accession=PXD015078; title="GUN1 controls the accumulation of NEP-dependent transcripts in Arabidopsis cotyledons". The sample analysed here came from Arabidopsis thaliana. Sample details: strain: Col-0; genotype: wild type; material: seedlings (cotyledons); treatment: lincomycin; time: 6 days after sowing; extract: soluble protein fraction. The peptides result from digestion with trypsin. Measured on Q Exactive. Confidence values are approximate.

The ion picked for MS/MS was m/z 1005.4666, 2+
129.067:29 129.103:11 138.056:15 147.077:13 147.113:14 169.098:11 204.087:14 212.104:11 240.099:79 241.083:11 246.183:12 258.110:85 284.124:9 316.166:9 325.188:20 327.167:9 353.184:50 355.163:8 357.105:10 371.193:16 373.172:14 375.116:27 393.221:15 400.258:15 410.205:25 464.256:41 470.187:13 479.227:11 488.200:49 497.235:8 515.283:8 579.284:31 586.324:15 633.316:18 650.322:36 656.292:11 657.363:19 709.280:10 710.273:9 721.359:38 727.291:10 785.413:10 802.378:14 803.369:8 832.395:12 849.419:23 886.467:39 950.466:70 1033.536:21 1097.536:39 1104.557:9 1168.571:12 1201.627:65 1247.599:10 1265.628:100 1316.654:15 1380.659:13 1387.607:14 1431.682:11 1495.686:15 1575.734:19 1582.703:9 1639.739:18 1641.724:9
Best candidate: EQLGSDDPAFTQAADAM(+15.99)VK (confident, 99%)
Chemical formula: C84H132N22O33S
Explained intensity: 78%
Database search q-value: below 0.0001
Residues whose order the peaks leave open: E1-Q2
Labelled peaks: 147.113 = y1, 246.183 = y2, 393.221 = y3, 464.256 = y4, 579.284 = y5, 650.322 = y6, 721.359 = y7, 849.419 = y8, 950.466 = y9, 1097.536 = y10, 1168.571 = y11, 1265.628 = y12, 633.316 = y12++, 1380.659 = y13, 1495.686 = y14, 1582.703 = y15, 1639.739 = y16, 258.110 = b2, 371.193 = b3, 129.103 = y1-H2O, 400.258 = y4-CH4SO, 515.283 = y5-CH4SO, 586.324 = y6-CH4SO, 657.363 = y7-CH4SO, 832.395 = y8-NH3, 886.467 = y9-CH4SO, 1033.536 = y10-CH4SO, 1201.627 = y12-CH4SO, 1316.654 = y13-CH4SO, 1431.682 = y14-CH4SO, 1575.734 = y16-CH4SO, 240.099 = b2-H2O, 241.083 = b2-NH3, 353.184 = b3-H2O, 410.205 = b4-H2O, 497.235 = b5-H2O, 727.291 = b7-H2O, 169.098 = internal PA, 284.124 = internal DPA, 316.166 = internal PAF, 373.172 = internal LGSD, 375.116 = internal GSDD